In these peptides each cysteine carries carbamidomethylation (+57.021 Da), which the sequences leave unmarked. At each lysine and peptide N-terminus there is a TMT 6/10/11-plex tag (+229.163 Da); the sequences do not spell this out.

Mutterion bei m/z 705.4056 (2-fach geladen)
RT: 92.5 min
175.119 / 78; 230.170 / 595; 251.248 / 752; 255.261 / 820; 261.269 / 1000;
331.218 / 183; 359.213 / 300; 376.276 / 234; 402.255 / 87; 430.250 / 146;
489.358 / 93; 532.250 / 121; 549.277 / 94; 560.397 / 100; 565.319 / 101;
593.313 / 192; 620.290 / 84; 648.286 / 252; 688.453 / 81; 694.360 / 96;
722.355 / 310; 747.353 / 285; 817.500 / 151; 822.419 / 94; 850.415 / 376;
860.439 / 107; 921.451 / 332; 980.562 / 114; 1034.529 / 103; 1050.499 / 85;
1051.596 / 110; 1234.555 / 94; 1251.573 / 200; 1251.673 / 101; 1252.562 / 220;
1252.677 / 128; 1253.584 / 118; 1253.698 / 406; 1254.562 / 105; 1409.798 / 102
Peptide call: EAYEQALK, probability 99%
PTMs: only the fixed ones | Elemental formula: C58[13C]8H106N12[15N]2O19 | Theoretical neutral mass: 1408.7968 Da | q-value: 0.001 | Protein match: 14-3-3 protein epsilon (MGAL_10B065428, A0A8B6HI14) | Residues: 166-173
Annotation:
175.119 / 78 = unknown; 230.170 / 595 = intact tag; 251.248 / 752 = unknown; 255.261 / 820 = unknown; 261.269 / 1000 = unknown;
331.218 / 183 = a1+; 359.213 / 300 = b1+; 376.276 / 234 = y1+; 402.255 / 87 = a2+; 430.250 / 146 = b2+;
489.358 / 93 = y2+; 532.250 / 121 = unknown; 549.277 / 94 = unknown; 560.397 / 100 = y3+; 565.319 / 101 = a3+;
593.313 / 192 = b3+; 620.290 / 84 = unknown; 648.286 / 252 = unknown; 688.453 / 81 = y4+; 694.360 / 96 = a4+;
722.355 / 310 = b4+; 747.353 / 285 = unknown; 817.500 / 151 = y5+; 822.419 / 94 = a5+; 850.415 / 376 = b5+;
860.439 / 107 = unknown; 921.451 / 332 = b6+; 980.562 / 114 = y6+; 1034.529 / 103 = b7+; 1050.499 / 85 = unknown;
1051.596 / 110 = y7+; 1234.555 / 94 = unknown; 1251.573 / 200 = unknown; 1251.673 / 101 = unknown; 1252.562 / 220 = unknown;
1252.677 / 128 = unknown; 1253.584 / 118 = unknown; 1253.698 / 406 = unknown; 1254.562 / 105 = unknown; 1409.798 / 102 = precursor+
Looks chimeric with: ECEVLPNYR, charge 2, m/z 704.86; its peaks: 175.119 -> y1+, 549.277 -> y4+, 648.286 -> b3+, 747.353 -> b4+, 860.439 -> b5+, 1050.499 -> y8+

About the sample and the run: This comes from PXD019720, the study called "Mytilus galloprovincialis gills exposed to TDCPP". The specimen is from Mytilus galloprovincialis. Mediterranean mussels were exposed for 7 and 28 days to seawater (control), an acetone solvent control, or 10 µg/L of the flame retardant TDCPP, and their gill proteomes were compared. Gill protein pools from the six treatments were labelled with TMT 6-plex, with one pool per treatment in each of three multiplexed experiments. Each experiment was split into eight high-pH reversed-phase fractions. Recorded for this sample: run type: fraction series; material: gills; mixed conditions: control, solvent control (acetone) and TDCPP 10 µg/L at 7 and 28 days; extract: high pH reversed-phase peptide fraction; fraction: fraction 2. The digest was prepared with trypsin. Acquisition was done on LTQ Orbitrap Elite.